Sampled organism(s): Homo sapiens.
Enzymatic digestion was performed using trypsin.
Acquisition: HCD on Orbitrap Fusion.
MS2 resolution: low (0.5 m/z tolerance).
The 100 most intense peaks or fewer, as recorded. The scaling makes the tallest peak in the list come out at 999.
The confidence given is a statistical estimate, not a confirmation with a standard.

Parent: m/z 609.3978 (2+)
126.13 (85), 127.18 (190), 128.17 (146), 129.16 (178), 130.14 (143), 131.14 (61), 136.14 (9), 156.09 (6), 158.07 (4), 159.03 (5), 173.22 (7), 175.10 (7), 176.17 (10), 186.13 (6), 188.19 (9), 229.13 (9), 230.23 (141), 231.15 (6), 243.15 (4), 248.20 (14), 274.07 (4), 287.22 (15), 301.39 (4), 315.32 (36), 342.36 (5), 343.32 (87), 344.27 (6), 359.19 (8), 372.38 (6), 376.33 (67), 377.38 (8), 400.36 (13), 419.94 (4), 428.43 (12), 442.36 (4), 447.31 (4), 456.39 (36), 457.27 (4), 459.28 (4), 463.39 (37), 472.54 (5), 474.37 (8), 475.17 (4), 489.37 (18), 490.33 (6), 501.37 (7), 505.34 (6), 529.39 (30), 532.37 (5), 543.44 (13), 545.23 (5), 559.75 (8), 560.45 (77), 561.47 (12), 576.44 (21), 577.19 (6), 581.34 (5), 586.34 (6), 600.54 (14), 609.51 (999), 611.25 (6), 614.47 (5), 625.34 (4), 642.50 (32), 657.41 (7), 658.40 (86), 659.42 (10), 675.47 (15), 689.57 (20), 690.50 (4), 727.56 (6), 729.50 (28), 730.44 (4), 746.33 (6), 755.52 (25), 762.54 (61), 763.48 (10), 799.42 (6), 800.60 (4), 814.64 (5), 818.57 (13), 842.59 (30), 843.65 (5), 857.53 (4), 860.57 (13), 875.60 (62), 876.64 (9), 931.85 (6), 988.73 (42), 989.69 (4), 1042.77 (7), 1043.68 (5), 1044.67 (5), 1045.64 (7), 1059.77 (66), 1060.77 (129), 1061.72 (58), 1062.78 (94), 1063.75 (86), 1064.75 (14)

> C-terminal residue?
Lysine, i.e. K.

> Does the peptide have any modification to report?
Yep: a TMT 6/10/11-plex tag on the N-terminus and a TMT 6/10/11-plex tag on K7.

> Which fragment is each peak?
376.33,y1 +K(+229.16)
489.37,y2 +L
560.45,y3 +A
675.47,y4 +D
762.54,y5 +S
875.60,y6 +I
343.32,b1 +(+229.16)-L
456.39,b2 +I
543.44,b3 +S
658.40,b4 +D
729.50,b5 +A
842.59,b6 +L
657.41,y4-18
857.53,y6-18
315.32,a1
428.43,a2
600.54,prec-18^2
377.38,y1 iso1
457.27,b2 iso1
490.33,y2 iso1
561.47,y3 iso1
659.42,b4 iso1
730.44,b5 iso1
763.48,y5 iso1
843.65,b6 iso1
876.64,y6 iso1

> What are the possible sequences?
1. (+229.16)-LISDALK(+229.16), strong, 95%